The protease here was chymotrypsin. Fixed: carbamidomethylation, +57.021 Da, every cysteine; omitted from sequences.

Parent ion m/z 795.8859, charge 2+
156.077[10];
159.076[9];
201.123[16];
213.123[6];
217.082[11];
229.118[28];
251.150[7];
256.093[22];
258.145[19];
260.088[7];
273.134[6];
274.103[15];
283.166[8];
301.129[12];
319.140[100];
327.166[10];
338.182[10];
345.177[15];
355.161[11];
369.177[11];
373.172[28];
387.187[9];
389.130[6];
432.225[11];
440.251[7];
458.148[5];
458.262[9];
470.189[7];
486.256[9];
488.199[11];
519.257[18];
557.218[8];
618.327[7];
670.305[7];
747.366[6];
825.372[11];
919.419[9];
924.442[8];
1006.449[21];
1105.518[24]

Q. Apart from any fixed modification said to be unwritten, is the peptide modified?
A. No reportable modification.

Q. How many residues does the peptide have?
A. Number of residues: 15.

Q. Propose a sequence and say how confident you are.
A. IDTGVVSGDEVSIHY
How sure: 99%

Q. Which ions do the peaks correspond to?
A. y2 at 319.140 | y3 at 432.225 | y4 at 519.257 | y5 at 618.327 | y6 at 747.366 | y8 at 919.419 | y9 at 1006.449 | y10 at 1105.518 | b2 at 229.118 | b4 at 387.187 | b5 at 486.256 | y2-H2O at 301.129 | b4-H2O at 369.177 | a2 at 201.123 | a5 at 458.262 | internal-TG at 159.076 | internal-DT at 217.082 | internal-IH at 251.150 | internal-DTG-H2O at 256.093 | internal-TGV at 258.145 | internal-SGD at 260.088 | internal-DTG at 274.103 | internal-SIH at 338.182 | internal-DTGV at 373.172 | internal-SGDE at 389.130

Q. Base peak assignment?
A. The peak at m/z 319.140 is the ion y2, which here means the last 2 residues (HY), charge 1+.

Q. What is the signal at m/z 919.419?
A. Assignment for m/z 919.419: y8, i.e. the last 8 residues (GDEVSIHY), charge 1+.